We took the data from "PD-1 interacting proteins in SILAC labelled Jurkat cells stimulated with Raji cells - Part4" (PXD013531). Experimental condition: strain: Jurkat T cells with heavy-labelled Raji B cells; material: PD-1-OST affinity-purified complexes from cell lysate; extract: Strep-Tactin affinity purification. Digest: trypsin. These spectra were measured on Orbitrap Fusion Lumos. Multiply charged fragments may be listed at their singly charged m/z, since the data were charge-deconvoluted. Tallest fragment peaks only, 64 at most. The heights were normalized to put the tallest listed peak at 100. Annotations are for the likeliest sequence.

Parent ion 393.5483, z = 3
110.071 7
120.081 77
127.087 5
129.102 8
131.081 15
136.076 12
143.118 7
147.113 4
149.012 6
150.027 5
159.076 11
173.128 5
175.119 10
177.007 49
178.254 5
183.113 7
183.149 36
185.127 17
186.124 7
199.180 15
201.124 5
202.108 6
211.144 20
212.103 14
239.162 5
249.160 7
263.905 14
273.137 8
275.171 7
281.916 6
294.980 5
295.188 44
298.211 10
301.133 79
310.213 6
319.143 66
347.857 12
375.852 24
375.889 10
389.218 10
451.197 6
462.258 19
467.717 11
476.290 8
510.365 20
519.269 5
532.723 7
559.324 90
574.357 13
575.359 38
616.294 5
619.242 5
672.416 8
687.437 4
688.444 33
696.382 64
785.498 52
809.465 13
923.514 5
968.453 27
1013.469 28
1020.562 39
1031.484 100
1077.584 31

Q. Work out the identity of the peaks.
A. 185.127 [y1], 389.218 [y3], 559.324 [y5], 696.382 [y6], 809.465 [y7], 923.514 [y8], 462.258 [y8²⁺], 1020.562 [y9], 1077.584 [y10], 159.076 [b2], 131.081 [a2], 519.269 [internal-PNLHG], 110.071 [imm H], 120.081 [imm F]

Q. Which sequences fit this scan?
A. TGPNLHGLFGR[Label:13C(6)15N(4)]
Probability correct: 99%

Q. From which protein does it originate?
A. Cytochrome c (CYCS, P99999), residues 29 to 39 (shared; other genes: 2).

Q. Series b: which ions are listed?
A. b2.

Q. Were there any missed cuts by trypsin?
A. Count: 0.